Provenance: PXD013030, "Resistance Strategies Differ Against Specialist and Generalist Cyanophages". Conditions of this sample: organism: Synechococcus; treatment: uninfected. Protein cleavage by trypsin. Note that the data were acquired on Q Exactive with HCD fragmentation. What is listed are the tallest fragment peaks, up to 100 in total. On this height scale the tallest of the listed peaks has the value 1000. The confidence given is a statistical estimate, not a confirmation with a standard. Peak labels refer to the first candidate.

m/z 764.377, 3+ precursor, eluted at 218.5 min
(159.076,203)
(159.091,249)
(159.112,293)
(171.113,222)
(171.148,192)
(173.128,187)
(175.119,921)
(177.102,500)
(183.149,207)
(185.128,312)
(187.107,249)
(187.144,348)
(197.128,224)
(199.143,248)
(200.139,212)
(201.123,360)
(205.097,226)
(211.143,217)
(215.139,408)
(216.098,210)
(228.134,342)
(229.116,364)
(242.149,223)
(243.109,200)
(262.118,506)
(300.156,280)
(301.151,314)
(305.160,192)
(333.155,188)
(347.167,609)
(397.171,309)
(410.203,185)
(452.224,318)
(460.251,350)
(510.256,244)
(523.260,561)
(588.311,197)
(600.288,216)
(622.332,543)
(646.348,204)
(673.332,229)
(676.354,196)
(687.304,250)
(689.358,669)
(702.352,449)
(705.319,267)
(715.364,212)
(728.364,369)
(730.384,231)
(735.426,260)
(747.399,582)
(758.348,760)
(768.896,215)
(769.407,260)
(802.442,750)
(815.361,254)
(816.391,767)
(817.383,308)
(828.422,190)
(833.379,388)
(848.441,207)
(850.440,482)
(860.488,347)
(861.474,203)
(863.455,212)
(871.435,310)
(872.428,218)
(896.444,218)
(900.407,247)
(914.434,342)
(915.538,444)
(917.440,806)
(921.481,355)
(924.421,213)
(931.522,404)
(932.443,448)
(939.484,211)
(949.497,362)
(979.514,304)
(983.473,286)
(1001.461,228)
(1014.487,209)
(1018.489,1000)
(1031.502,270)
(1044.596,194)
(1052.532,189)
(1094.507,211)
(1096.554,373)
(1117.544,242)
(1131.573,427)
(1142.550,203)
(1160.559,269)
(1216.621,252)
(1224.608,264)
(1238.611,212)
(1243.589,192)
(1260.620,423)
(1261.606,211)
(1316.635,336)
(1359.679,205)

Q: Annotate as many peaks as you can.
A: 175.119: y1 | 177.102: a2 | 205.097: b2 | 216.098: int. GAS | 228.134: int. AVG | 262.118: b3 | 305.160: a4 | 333.155: b4 | 347.167: y3 | 460.251: y4 | 588.311: y5 | 687.304: b8-H2O | 702.352: y6 | 705.319: b8 | 815.361: b10-H2O | 816.391: y7 | 833.379: b10 | 900.407: y8-NH3 | 914.434: b11-H2O | 917.440: y8 | 932.443: b11 | 1001.461: y9-NH3 | 1018.489: y9 | 1117.544: y22++ | 1131.573: y10 | 1142.550: b13-H2O | 1160.559: b13 | 1243.589: y11-NH3 | 1260.620: y11 | 1359.679: y12

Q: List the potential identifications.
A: GFGASDAVGAVVELTTNNQLGDR (very high)

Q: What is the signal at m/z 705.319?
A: The annotation at m/z 705.319 is b8, which stands for the first 8 residues (GFGASDAV), charge 1+.

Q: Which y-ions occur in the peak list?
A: y1, y3, y4, y5, y6, y7, y8, y9, y10, y11, y12 and y22.